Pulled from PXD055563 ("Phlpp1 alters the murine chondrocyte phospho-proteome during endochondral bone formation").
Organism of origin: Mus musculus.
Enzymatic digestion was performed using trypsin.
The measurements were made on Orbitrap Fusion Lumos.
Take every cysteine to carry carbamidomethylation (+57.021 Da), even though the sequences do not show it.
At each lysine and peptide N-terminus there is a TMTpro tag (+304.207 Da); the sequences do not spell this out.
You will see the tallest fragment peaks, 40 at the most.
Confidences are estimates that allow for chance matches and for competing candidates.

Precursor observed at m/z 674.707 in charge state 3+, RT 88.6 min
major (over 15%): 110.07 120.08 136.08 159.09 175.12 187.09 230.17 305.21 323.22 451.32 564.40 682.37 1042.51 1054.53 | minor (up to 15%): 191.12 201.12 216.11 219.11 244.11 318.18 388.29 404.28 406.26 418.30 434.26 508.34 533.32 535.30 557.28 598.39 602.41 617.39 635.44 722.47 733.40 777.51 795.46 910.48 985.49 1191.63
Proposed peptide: ETFIDSGVM[+15.9949]SAIK [almost certain, 99%]
Matched intensity: 43% | Cleavages seen: 10 of 12 | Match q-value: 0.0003 | From protein: Protein IWS1 homolog (Iws1, Q8C1D8) | Residues: 552-564 | Stretches of unproven order: S6-G7, V8-M9
Annotated peaks: y1 451.32, immonium F 120.08, y2 564.40, cleaved tag 305.21, b7 1054.53, b3 682.37, b4 795.46, b5 910.48, b2 535.30, b1 434.26, y3 635.44, y4 722.47, a1 406.26